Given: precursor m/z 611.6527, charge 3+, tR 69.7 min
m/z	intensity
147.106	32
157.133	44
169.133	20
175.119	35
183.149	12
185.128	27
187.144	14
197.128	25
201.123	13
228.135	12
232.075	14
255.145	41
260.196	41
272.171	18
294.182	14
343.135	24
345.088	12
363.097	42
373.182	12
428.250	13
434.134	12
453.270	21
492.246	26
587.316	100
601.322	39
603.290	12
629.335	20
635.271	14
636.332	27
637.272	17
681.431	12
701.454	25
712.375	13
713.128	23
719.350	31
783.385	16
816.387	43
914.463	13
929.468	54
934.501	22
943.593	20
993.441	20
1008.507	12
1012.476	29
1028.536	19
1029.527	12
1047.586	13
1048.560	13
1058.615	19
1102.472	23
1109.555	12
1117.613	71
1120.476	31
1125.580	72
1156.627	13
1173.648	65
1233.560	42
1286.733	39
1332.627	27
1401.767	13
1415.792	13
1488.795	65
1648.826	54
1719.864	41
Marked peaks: a2 at 157.133; b2 at 185.128; y3^2+ at 187.144; y2 at 260.196; int(C(cam)SD-H2O) at 345.088; int(C(cam)SD) at 363.097; int(AC(cam)SD) at 434.134; y6 at 701.454; y8 at 943.593; y9 at 1058.615; y10-NH3 at 1156.627; y10 at 1173.648; y11 at 1286.733; y12 at 1401.767; y13 at 1488.795; y14 at 1648.826; y15 at 1719.864
Assignment: IAC(cam)SDIDDNKLNTILK (very strong, 99%)
PTMs: carbamidomethylation on C3; Error: +0.7 ppm; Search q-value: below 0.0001; Residues the ladder does not order: N9-K10, L11-T13, L15-K16

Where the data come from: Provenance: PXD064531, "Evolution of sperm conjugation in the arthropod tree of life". Sample details: organism: Cuerna striata; material: spermatostyles (pooled from several males); extract: SDS-PAGE gel slice, in-gel tryptic digest; fraction: gel slice 3. Digestion: trypsin. Instrument for these spectra: Orbitrap Fusion Lumos.